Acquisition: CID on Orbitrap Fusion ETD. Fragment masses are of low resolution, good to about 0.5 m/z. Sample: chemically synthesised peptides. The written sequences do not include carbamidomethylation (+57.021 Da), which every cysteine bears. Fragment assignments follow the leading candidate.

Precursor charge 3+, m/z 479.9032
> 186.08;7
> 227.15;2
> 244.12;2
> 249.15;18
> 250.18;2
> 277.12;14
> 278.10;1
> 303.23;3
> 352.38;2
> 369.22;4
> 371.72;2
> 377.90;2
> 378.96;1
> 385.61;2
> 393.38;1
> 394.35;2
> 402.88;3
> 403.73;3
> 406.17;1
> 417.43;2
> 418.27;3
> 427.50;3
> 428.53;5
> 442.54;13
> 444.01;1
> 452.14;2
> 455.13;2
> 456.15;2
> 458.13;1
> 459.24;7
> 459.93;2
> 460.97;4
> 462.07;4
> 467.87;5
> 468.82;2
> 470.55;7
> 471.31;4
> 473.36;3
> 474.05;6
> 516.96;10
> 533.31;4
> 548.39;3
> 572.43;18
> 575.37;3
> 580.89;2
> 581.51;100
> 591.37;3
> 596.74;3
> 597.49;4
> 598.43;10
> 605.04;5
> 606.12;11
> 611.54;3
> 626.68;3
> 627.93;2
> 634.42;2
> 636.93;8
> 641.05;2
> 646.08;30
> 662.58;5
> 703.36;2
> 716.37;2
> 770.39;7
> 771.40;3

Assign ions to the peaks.
581.51 is y(10)^2, 249.15 is a(2), 572.43 is y(10)-18^2, 277.12 is b(2), 516.96 is y(9)^2, 636.93 is y(11)-18^2, 459.24 is y(8)^2, 533.31 is y(4), 418.27 is y(3), 303.23 is y(2), 402.88 is y(7)^2, 352.38 is y(6)^2

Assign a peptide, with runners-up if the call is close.
#1 FEEDLTGIDDRK (confidence 99%)

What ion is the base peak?
Peak at m/z 581.51, assigned y(10)^2: the last 10 residues (EDLTGIDDRK), charge 2+.

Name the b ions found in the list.
b2.

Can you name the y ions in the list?
y2, y3, y4, y6, y7, y8, y9 and y10.

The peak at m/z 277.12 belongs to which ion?
You are looking at b(2) at m/z 277.12, which corresponds to the first 2 residues (FE), charge 1+.